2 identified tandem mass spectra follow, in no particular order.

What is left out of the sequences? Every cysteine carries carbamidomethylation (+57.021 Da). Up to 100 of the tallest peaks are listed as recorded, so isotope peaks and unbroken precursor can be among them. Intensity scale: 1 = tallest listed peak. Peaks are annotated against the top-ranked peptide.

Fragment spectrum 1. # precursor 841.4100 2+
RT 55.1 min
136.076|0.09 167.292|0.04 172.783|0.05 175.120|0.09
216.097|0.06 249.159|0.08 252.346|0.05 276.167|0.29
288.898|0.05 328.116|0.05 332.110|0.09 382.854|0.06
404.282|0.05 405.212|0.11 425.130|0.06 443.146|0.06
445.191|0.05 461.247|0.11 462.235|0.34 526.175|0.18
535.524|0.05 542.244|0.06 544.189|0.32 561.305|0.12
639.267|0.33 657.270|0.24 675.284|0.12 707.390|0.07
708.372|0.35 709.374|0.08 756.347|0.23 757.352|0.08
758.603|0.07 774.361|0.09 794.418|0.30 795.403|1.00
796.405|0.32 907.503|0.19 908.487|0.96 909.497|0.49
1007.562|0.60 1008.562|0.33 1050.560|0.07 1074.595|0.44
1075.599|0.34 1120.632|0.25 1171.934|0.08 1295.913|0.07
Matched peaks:
- 175.120: y1
- 276.167: y2
- 405.212: y3
- 462.235: y4
- 561.305: y5
- 708.372: y6
- 795.403: y7
- 908.487: y8
- 1007.562: y9
- 1120.632: y10
- 675.284: b6
- 774.361: b7
- 328.116: b3-H2O
- 443.146: b4-H2O
- 544.189: b5-H2O
- 657.270: b6-H2O
- 756.347: b7-H2O
- 332.110: int(TDD)
- 709.374: y6 13C
- 757.352: b7-H2O 13C
- 796.405: y7 13C
- 909.497: y8 13C
- 1008.562: y9 13C
Proposed peptides: {"ETDDTLVLSFVGQ[Deamidated]TR": "90%"}
Formula: C72H116N18O28
Explained intensity: 69%

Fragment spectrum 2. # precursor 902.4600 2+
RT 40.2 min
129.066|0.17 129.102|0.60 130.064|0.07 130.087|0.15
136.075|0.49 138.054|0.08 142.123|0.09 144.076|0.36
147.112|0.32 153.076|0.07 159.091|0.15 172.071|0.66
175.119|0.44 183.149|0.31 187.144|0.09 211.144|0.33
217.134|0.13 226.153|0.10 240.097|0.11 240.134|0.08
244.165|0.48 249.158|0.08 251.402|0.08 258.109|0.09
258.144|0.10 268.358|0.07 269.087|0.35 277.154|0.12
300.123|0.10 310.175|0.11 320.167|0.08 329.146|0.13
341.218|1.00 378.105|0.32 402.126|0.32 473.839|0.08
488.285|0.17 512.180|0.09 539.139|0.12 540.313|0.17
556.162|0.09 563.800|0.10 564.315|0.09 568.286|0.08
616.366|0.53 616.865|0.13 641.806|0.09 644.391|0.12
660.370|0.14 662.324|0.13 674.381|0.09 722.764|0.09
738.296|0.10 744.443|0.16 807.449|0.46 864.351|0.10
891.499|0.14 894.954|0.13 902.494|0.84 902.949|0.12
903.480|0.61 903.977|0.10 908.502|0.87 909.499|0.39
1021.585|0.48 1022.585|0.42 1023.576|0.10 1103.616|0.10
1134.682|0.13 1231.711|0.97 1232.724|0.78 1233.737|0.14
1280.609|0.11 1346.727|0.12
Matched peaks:
- 147.112: y1
- 244.165: y2
- 341.218: y3
- 488.285: y4
- 644.391: y5
- 807.449: y6
- 908.502: y7
- 1021.585: y8
- 1134.682: y9
- 1231.711: y10
- 616.366: y10++
- 1346.727: y11
- 172.071: b1
- 129.102: y1-H2O
- 130.087: y1-NH3
- 226.153: y2-H2O
- 269.087: b2-NH3
- 556.162: b5-NH3
- 144.076: a1
- 183.149: int(PL-CO)
- 211.144: int(PL)
- 402.126: int(NGDD)
- 568.286: int(TYRF)
- 744.443: int(PLLTYR)
- 136.075: imm. Y
- 616.865: y10++ 13C
- 909.499: y7 13C
- 1022.585: y8 13C
- 1232.724: y10 13C
- 1233.737: y10 13C2
Proposed peptides: {"[Carbamyl]-QNGDDPLLTYRFPPK": "90%"}
Formula: C81H122N22O25
Explained intensity: 64%

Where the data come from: The sample analysed here came from Homo sapiens. The protease here was trypsin. Peptide fragmentation: HCD.